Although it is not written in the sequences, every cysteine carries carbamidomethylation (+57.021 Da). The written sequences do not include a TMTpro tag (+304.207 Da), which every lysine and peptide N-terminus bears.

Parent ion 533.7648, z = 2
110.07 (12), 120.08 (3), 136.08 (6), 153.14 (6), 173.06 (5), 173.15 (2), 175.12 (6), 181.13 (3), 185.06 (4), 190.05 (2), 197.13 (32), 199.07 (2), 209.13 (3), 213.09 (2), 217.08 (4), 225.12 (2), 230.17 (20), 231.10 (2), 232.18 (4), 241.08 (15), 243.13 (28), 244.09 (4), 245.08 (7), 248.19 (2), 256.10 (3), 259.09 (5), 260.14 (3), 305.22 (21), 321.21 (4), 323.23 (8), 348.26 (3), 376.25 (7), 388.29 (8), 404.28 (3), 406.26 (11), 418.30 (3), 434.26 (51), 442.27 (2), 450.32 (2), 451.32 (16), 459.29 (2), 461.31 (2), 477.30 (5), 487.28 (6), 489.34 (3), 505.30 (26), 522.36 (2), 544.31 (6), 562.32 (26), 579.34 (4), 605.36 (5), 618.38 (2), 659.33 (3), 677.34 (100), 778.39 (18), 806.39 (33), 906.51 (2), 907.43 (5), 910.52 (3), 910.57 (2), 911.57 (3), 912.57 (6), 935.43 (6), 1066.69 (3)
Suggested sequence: EAGDEEI - very likely, 95%
PTMs: only the fixed ones | Theoretical neutral mass: 1065.5151 Da | Share of listed intensity explained: 65% | Bond coverage: 6 of 6 | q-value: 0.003 | Source protein: Protein delta homolog 1 (Dlk1, Q09163) | Species: Mus musculus | Precursor neutral mass: 1065.515 Da
Labelled peaks:
110.07 12 unknown
120.08 3 unknown
136.08 6 unknown
153.14 6 unknown
173.06 5 int(GD)
173.15 2 unknown
175.12 6 unknown
181.13 3 unknown
185.06 4 unknown
190.05 2 unknown
197.13 32 unknown
199.07 2 unknown
209.13 3 unknown
213.09 2 unknown
217.08 4 int(DE-CO)
225.12 2 unknown
230.17 20 unknown
231.10 2 int(EE-CO)
232.18 4 unknown
241.08 15 int(EE-H2O)
243.13 28 y2-H2O
244.09 4 int(AGD)
245.08 7 int(DE)
248.19 2 unknown
256.10 3 unknown
259.09 5 int(EE)
260.14 3 unknown
305.22 21 intact tag
321.21 4 unknown
323.23 8 unknown
348.26 3 unknown
376.25 7 unknown
388.29 8 unknown
404.28 3 unknown
406.26 11 a1
418.30 3 unknown
434.26 51 b1
442.27 2 unknown
450.32 2 unknown
451.32 16 unknown
459.29 2 unknown
461.31 2 unknown
477.30 5 a2
487.28 6 b2-H2O
489.34 3 unknown
505.30 26 b2
522.36 2 unknown
544.31 6 b3-H2O
562.32 26 b3
579.34 4 unknown
605.36 5 unknown
618.38 2 unknown
659.33 3 b4-H2O
677.34 100 b4
778.39 18 a5
806.39 33 b5
906.51 2 unknown
907.43 5 a6
910.52 3 unknown
910.57 2 unknown
911.57 3 unknown
912.57 6 unknown
935.43 6 b6
1066.69 3 unknown

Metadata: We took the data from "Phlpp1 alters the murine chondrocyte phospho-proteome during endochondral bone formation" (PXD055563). The sample was prepared from Mus musculus. The enzyme used for digestion was trypsin. The mass spectrometer used for acquisition was Orbitrap Fusion Lumos.